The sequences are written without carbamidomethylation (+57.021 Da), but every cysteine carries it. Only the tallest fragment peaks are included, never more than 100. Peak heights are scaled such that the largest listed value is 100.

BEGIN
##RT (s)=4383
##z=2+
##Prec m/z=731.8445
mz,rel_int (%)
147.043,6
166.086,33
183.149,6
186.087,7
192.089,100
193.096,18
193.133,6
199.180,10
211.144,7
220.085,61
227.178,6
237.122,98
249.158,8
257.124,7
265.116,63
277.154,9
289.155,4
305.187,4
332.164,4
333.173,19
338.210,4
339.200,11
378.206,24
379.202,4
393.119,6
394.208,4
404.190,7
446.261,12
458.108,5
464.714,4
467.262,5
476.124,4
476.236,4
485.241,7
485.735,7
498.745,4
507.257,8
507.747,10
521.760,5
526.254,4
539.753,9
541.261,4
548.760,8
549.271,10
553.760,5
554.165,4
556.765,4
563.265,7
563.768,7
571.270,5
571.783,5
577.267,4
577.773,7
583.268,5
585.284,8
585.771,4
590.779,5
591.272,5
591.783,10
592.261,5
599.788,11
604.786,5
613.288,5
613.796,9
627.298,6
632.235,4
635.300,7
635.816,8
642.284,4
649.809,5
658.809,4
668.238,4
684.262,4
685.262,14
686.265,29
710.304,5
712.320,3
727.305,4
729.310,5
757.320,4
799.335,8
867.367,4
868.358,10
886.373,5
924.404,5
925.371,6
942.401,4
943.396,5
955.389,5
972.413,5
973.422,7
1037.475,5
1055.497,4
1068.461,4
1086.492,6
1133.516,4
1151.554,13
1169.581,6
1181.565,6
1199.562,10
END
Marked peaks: no ion series assigned
Sequence: none found

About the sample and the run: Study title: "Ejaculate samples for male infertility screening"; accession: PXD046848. This sample is of Homo sapiens origin. Protein digestion was performed with trypsin. Data acquired on Q Exactive HF.